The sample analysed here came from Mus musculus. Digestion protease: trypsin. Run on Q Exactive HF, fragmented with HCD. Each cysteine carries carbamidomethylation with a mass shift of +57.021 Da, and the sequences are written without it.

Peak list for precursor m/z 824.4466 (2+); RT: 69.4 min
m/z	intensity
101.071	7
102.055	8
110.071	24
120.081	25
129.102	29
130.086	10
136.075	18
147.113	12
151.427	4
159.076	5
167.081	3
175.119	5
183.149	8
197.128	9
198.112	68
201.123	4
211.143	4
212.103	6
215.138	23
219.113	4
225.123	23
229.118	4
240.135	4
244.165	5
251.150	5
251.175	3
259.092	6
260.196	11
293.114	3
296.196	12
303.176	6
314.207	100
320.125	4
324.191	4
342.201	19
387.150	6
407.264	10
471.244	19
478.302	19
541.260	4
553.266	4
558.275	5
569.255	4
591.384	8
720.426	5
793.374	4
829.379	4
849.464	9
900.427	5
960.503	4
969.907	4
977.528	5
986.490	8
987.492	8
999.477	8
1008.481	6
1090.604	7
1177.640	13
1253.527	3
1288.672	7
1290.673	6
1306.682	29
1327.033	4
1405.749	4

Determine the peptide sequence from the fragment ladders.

The neutral mass is 1646.879 Da for the 2+ precursor at m/z 824.4466.

We read the y series from the C-terminus, starting from water plus a proton (19.018):
y1 147.113: +128.095 = K
y2 260.196: +113.083 = L/I
y3 407.264: +147.068 = F
y4 478.302: +71.038 = A
y5 591.384: +113.082 = L/I
y6 720.426: +129.042 = E
y7 849.464: +129.038 = E
y8 977.528: +128.064 = Q
y9 1090.604: +113.076 = L/I
y10 1177.640: +87.036 = S
y11 1306.682: +129.042 = E
y12 1405.749: +99.067 = V
From the final y ion to the whole peptide (MH+): 242.14 = a mass that would fit E + L/I, or K + N

The b series goes from the N-terminus, and its starting value is a proton (1.007):
b ion 342.201: +341.194 = an unresolved gap
b ion 471.244: +129.043 = E
b ion 558.275: +87.031 = S

That gives [242.14 Da]VESLQEELAFLK; these steps do not settle the rest. L is written for L/I.

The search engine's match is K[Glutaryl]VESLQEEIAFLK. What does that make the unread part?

K[Glutaryl] weighs 242.127, for the gap of 242.14.
The whole peptide comes to 1646.877 Da, against 1646.879 measured.

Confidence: 90%
Fragment annotation:
147.113  y1
260.196  y2
407.264  y3
478.302  y4
591.384  y5
720.426  y6
849.464  y7
977.528  y8
1090.604  y9
1177.640  y10
1306.682  y11
1405.749  y12
342.201  b2
471.244  b3
558.275  b4
129.102  y1-H2O
130.086  y1-NH3
960.503  y8-NH3
1288.672  y11-H2O
324.191  b2-H2O
215.138  a1
314.207  a2
201.123  internal SL
219.113  internal AF
229.118  internal VE
259.092  internal EE
387.150  internal QEE
101.071  immonium Q
102.055  immonium E
120.081  immonium F